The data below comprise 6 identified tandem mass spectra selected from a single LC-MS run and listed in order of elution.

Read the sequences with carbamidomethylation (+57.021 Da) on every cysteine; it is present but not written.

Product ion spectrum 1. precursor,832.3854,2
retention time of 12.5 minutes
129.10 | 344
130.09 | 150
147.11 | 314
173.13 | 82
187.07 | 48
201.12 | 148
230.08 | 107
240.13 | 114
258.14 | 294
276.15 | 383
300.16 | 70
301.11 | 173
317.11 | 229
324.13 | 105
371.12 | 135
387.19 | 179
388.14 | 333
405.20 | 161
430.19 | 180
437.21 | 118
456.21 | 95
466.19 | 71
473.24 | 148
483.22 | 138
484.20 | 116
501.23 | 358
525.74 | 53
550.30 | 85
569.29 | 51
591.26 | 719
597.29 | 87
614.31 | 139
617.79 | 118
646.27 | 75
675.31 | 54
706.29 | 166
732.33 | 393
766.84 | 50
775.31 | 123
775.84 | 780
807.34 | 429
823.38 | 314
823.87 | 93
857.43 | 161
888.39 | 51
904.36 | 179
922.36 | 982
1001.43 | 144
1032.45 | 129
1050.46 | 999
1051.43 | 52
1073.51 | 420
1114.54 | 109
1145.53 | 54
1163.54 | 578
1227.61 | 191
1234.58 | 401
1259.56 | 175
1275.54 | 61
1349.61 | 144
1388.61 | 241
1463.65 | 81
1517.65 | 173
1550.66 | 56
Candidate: ISNDALKDTDGEEEK - high, 99%
Protein: aldehyde dehydrogenase (NAD(+)) (SMACR_03754, A0A8S8ZIJ7) | Protein's organism: Sordaria macrospora
Fragment matches:
129.10 | 344 y1-H2O
130.09 | 150 y1-NH3
147.11 | 314 y1
173.13 | 82 a2
187.07 | 48 internal-DA
201.12 | 148 b2
230.08 | 107 internal-ND
240.13 | 114 ?
258.14 | 294 y2-H2O
276.15 | 383 y2
300.16 | 70 internal-DAL
301.11 | 173 internal-NDA
317.11 | 229 internal-SND
324.13 | 105 ?
371.12 | 135 ?
387.19 | 179 y3-H2O
388.14 | 333 internal-SNDA
405.20 | 161 y3
430.19 | 180 b4
437.21 | 118 ?
456.21 | 95 ?
466.19 | 71 ?
473.24 | 148 a5
483.22 | 138 b5-H2O
484.20 | 116 b5-NH3
501.23 | 358 b5
525.74 | 53 y9²⁺
550.30 | 85 ?
569.29 | 51 ?
591.26 | 719 y5
597.29 | 87 b6-NH3
614.31 | 139 b6
617.79 | 118 y11²⁺
646.27 | 75 ?
675.31 | 54 y12²⁺
706.29 | 166 y6
732.33 | 393 y13²⁺
766.84 | 50 y14-H2O²⁺
775.31 | 123 ?
775.84 | 780 y14²⁺
807.34 | 429 y7
823.38 | 314 prec-H2O²⁺
823.87 | 93 prec-NH3²⁺
857.43 | 161 b8
888.39 | 51 ?
904.36 | 179 y8-H2O
922.36 | 982 y8
1001.43 | 144 ?
1032.45 | 129 y9-H2O
1050.46 | 999 y9
1051.43 | 52 ?
1073.51 | 420 b10
1114.54 | 109 ?
1145.53 | 54 y10-H2O
1163.54 | 578 y10
1227.61 | 191 ?
1234.58 | 401 y11
1259.56 | 175 ?
1275.54 | 61 ?
1349.61 | 144 y12
1388.61 | 241 b13
1463.65 | 81 y13
1517.65 | 173 b14
1550.66 | 56 ?

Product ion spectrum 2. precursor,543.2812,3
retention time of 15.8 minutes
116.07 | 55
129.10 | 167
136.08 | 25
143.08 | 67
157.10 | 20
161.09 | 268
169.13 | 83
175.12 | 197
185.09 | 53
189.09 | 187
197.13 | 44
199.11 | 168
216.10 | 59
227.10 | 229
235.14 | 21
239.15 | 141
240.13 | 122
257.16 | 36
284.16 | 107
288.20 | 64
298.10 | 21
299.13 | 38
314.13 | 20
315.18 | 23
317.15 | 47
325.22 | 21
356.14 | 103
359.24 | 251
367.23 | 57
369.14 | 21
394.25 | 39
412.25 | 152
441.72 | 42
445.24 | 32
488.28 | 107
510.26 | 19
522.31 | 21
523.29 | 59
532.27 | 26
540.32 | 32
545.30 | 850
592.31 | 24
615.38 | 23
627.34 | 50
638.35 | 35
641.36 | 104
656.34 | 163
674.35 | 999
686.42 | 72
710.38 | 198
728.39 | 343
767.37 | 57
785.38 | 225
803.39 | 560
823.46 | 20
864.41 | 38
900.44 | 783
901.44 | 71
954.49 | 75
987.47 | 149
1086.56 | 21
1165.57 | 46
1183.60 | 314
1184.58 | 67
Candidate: TSQKPVSPEEGEALR - high, 99%
Protein: RHO1 protein (SMACR_06239, A0A8S8ZPP4) | Protein's organism: Sordaria macrospora
Fragment matches:
116.07 | 55 ?
129.10 | 167 ?
136.08 | 25 ?
143.08 | 67 ?
157.10 | 20 internal-SP-CO
161.09 | 268 a2
169.13 | 83 internal-PV-CO
175.12 | 197 y1
185.09 | 53 internal-SP
189.09 | 187 b2
197.13 | 44 internal-PV
199.11 | 168 internal-PE-CO
216.10 | 59 internal-SQ
227.10 | 229 internal-PE
235.14 | 21 ?
239.15 | 141 ?
240.13 | 122 ?
257.16 | 36 internal-QK
284.16 | 107 internal-PVS
288.20 | 64 y2
298.10 | 21 ?
299.13 | 38 b3-H2O
314.13 | 20 internal-SPE
315.18 | 23 ?
317.15 | 47 b3
325.22 | 21 internal-KPV
356.14 | 103 internal-PEE
359.24 | 251 y3
367.23 | 57 ?
369.14 | 21 ?
394.25 | 39 ?
412.25 | 152 ?
441.72 | 42 y8-H2O²⁺
445.24 | 32 b4
488.28 | 107 y4
510.26 | 19 internal-PVSPE
522.31 | 21 ?
523.29 | 59 ?
532.27 | 26 ?
540.32 | 32 ?
545.30 | 850 y5
592.31 | 24 y11²⁺
615.38 | 23 ?
627.34 | 50 ?
638.35 | 35 ?
641.36 | 104 b6
656.34 | 163 y12²⁺
674.35 | 999 y6
686.42 | 72 ?
710.38 | 198 b7-H2O
728.39 | 343 b7
767.37 | 57 ?
785.38 | 225 y7-H2O
803.39 | 560 y7
823.46 | 20 ?
864.41 | 38 ?
900.44 | 783 y8
901.44 | 71 ?
954.49 | 75 b9
987.47 | 149 y9
1086.56 | 21 y10
1165.57 | 46 y11-H2O
1183.60 | 314 y11
1184.58 | 67 ?

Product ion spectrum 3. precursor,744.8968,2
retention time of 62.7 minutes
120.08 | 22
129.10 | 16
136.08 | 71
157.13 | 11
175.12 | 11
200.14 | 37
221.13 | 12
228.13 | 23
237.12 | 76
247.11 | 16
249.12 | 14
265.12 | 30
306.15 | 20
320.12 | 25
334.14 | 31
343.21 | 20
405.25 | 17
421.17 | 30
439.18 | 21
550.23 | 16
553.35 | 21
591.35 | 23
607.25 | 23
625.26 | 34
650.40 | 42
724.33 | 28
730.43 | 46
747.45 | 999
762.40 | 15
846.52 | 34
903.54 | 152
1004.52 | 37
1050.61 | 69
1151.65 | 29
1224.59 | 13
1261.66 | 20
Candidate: SSYTFGVPPPLPAR - high, 99%
Protein: Glycosyltransferase family 28 N-terminal domain-containing protein (SMACR_05173, A0A8S8ZVY4) | Protein's organism: Sordaria macrospora
Fragment matches:
120.08 | 22 ?
129.10 | 16 ?
136.08 | 71 Y immonium
157.13 | 11 ?
175.12 | 11 y1
200.14 | 37 ?
221.13 | 12 internal-TF-CO
228.13 | 23 ?
237.12 | 76 internal-YT-CO
247.11 | 16 internal-YT-H2O
249.12 | 14 internal-TF
265.12 | 30 internal-YT
306.15 | 20 internal-TFG
320.12 | 25 b3-H2O
334.14 | 31 ?
343.21 | 20 y3
405.25 | 17 internal-PPPL
421.17 | 30 b4-H2O
439.18 | 21 b4
550.23 | 16 ?
553.35 | 21 y5
591.35 | 23 ?
607.25 | 23 ?
625.26 | 34 b6-H2O
650.40 | 42 y6
724.33 | 28 b7-H2O
730.43 | 46 y7-NH3
747.45 | 999 y7
762.40 | 15 ?
846.52 | 34 y8
903.54 | 152 y9
1004.52 | 37 ?
1050.61 | 69 y10
1151.65 | 29 ?
1224.59 | 13 ?
1261.66 | 20 ?

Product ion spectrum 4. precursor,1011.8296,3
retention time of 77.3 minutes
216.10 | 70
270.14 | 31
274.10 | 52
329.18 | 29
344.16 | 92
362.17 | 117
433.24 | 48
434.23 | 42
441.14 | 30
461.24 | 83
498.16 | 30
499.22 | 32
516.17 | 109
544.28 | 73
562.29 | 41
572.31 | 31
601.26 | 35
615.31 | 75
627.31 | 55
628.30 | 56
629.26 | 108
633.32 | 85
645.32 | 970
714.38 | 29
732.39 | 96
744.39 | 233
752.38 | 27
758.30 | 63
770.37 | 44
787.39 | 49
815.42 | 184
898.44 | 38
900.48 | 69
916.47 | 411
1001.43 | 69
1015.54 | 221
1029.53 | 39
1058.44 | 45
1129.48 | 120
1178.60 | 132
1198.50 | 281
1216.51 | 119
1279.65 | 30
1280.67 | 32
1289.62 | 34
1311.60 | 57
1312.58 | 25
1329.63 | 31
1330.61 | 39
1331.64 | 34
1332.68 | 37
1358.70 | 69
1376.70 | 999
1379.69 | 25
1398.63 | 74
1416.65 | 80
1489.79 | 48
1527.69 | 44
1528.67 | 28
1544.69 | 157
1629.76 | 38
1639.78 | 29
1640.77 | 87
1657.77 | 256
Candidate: (pyro)-QMSEGLEKDGASLSQIPTYVTAVPNGTEK - high, 99%
Protein: glucokinase (SMACR_01265, A0A8S8ZXR2) | Protein's organism: Sordaria macrospora
Fragment matches:
216.10 | 70 internal-SQ
270.14 | 31 ?
274.10 | 52 internal-SEG
329.18 | 29 internal-LSQ
344.16 | 92 internal-PTY-H2O
362.17 | 117 internal-PTY
433.24 | 48 ?
434.23 | 42 ?
441.14 | 30 b4-H2O
461.24 | 83 internal-PTYV
498.16 | 30 b5-H2O
499.22 | 32 ?
516.17 | 109 b5
544.28 | 73 ?
562.29 | 41 internal-PTYVT
572.31 | 31 ?
601.26 | 35 ?
615.31 | 75 ?
627.31 | 55 y6-H2O
628.30 | 56 y6-NH3
629.26 | 108 b6
633.32 | 85 internal-PTYVTA
645.32 | 970 y6
714.38 | 29 ?
732.39 | 96 ?
744.39 | 233 y7
752.38 | 27 ?
758.30 | 63 b7
770.37 | 44 ?
787.39 | 49 ?
815.42 | 184 y8
898.44 | 38 ?
900.48 | 69 y17-H2O²⁺
916.47 | 411 y9
1001.43 | 69 b9
1015.54 | 221 y10
1029.53 | 39 ?
1058.44 | 45 b10
1129.48 | 120 b11
1178.60 | 132 y11
1198.50 | 281 b12-H2O
1216.51 | 119 b12
1279.65 | 30 y12
1280.67 | 32 ?
1289.62 | 34 ?
1311.60 | 57 b13-H2O
1312.58 | 25 ?
1329.63 | 31 ?
1330.61 | 39 ?
1331.64 | 34 ?
1332.68 | 37 ?
1358.70 | 69 y13-H2O
1376.70 | 999 y13
1379.69 | 25 ?
1398.63 | 74 b14-H2O
1416.65 | 80 ?
1489.79 | 48 y14
1527.69 | 44 ?
1528.67 | 28 ?
1544.69 | 157 b15
1629.76 | 38 ?
1639.78 | 29 ?
1640.77 | 87 ?
1657.77 | 256 b16

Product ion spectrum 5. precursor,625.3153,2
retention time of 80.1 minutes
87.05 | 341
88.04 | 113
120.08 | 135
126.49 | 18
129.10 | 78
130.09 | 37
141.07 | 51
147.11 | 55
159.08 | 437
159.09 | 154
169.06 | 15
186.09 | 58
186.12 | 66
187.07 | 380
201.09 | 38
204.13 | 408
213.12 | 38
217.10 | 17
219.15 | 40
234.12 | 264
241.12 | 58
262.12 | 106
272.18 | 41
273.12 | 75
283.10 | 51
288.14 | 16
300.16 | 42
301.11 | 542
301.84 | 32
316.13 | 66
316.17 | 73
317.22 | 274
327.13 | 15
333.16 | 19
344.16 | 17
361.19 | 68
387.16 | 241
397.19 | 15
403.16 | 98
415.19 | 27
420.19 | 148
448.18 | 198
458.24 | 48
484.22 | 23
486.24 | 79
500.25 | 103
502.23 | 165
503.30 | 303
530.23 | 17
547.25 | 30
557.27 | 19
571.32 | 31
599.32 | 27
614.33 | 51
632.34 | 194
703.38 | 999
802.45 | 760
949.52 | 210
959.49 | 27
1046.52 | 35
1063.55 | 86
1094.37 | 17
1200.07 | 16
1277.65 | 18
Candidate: DANFVAEWLGK - high, 99%
Protein: ECM29 protein (SMACR_01454, A0A8S8ZUE5) | Protein's organism: Sordaria macrospora
Fragment matches:
87.05 | 341 N immonium
88.04 | 113 a1
120.08 | 135 F immonium
126.49 | 18 ?
129.10 | 78 y1-H2O
130.09 | 37 y1-NH3
141.07 | 51 ?
147.11 | 55 y1
159.08 | 437 a2
159.09 | 154 W immonium
169.06 | 15 b2-H2O
186.09 | 58 internal-AN
186.12 | 66 y2-H2O
187.07 | 380 b2
201.09 | 38 internal-AE
204.13 | 408 y2
213.12 | 38 ?
217.10 | 17 ?
219.15 | 40 ?
234.12 | 264 internal-NF-CO
241.12 | 58 ?
262.12 | 106 internal-NF
272.18 | 41 ?
273.12 | 75 a3
283.10 | 51 b3-H2O
288.14 | 16 internal-EW-CO
300.16 | 42 internal-VAE
301.11 | 542 b3
301.84 | 32 ?
316.13 | 66 internal-EW
316.17 | 73 ?
317.22 | 274 y3
327.13 | 15 ?
333.16 | 19 internal-ANF
344.16 | 17 ?
361.19 | 68 internal-NFV
387.16 | 241 ?
397.19 | 15 ?
403.16 | 98 ?
415.19 | 27 ?
420.19 | 148 a4
448.18 | 198 b4
458.24 | 48 ?
484.22 | 23 ?
486.24 | 79 internal-VAEW
500.25 | 103 internal-AEWL
502.23 | 165 ?
503.30 | 303 y4
530.23 | 17 ?
547.25 | 30 b5
557.27 | 19 ?
571.32 | 31 ?
599.32 | 27 ?
614.33 | 51 y5-H2O
632.34 | 194 y5
703.38 | 999 y6
802.45 | 760 y7
949.52 | 210 y8
959.49 | 27 ?
1046.52 | 35 y9-NH3
1063.55 | 86 y9
1094.37 | 17 ?
1200.07 | 16 ?
1277.65 | 18 ?

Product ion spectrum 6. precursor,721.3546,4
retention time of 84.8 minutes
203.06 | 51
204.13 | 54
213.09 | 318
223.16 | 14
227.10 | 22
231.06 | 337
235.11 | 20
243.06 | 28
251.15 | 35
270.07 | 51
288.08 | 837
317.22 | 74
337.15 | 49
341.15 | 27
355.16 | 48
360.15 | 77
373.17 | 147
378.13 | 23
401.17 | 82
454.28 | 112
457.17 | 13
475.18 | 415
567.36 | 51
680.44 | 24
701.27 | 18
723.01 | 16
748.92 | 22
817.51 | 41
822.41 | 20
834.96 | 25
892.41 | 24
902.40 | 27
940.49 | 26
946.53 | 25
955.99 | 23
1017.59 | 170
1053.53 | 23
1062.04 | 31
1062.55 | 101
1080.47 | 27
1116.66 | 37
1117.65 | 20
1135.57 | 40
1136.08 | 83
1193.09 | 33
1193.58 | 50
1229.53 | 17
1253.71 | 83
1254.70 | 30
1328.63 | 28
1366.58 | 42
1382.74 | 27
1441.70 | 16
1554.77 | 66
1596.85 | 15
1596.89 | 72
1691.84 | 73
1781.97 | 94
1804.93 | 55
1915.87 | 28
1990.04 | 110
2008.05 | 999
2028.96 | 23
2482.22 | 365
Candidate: DDGLPDFDPENATLEHVAEHIIHIGK - high, 99%
Protein: Dipeptidase (SMACR_06589, A0A8S8ZTT7) | Protein's organism: Sordaria macrospora
Fragment matches:
203.06 | 51 ?
204.13 | 54 y2
213.09 | 318 internal-PD
223.16 | 14 internal-HI-CO
227.10 | 22 internal-PE
231.06 | 337 b2
235.11 | 20 ?
243.06 | 28 ?
251.15 | 35 internal-HI
270.07 | 51 b3-H2O
288.08 | 837 b3
317.22 | 74 y3
337.15 | 49 ?
341.15 | 27 internal-PEN
355.16 | 48 ?
360.15 | 77 internal-PDF
373.17 | 147 a4
378.13 | 23 internal-DFD
401.17 | 82 b4
454.28 | 112 y4
457.17 | 13 ?
475.18 | 415 internal-PDFD
567.36 | 51 y5
680.44 | 24 y6
701.27 | 18 ?
723.01 | 16 ?
748.92 | 22 ?
817.51 | 41 y7
822.41 | 20 ?
834.96 | 25 ?
892.41 | 24 ?
902.40 | 27 ?
940.49 | 26 ?
946.53 | 25 y8
955.99 | 23 y17²⁺
1017.59 | 170 y9
1053.53 | 23 y19-NH3²⁺
1062.04 | 31 y19²⁺
1062.55 | 101 ?
1080.47 | 27 ?
1116.66 | 37 y10
1117.65 | 20 ?
1135.57 | 40 y20²⁺
1136.08 | 83 ?
1193.09 | 33 y21²⁺
1193.58 | 50 ?
1229.53 | 17 ?
1253.71 | 83 y11
1254.70 | 30 ?
1328.63 | 28 ?
1366.58 | 42 ?
1382.74 | 27 y12
1441.70 | 16 prec²⁺
1554.77 | 66 ?
1596.85 | 15 ?
1596.89 | 72 y14
1691.84 | 73 ?
1781.97 | 94 y16
1804.93 | 55 ?
1915.87 | 28 ?
1990.04 | 110 y18-H2O
2008.05 | 999 y18
2028.96 | 23 ?
2482.22 | 365 y22

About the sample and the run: Sample from Sordaria macrospora. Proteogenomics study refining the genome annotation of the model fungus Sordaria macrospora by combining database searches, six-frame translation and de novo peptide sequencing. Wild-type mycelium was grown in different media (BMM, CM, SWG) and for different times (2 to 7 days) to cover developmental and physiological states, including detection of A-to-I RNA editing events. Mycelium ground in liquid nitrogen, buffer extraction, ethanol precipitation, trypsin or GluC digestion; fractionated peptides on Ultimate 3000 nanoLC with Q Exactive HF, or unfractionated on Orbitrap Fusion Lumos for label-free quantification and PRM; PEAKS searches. Sample details: strain: R19027 (wild type); genotype: wild type; genome: PRJNA391581; material: mycelium; time: 7 days; medium: BMM liquid medium; method: trypsin digestion, pH 8. Cleavage enzyme: trypsin.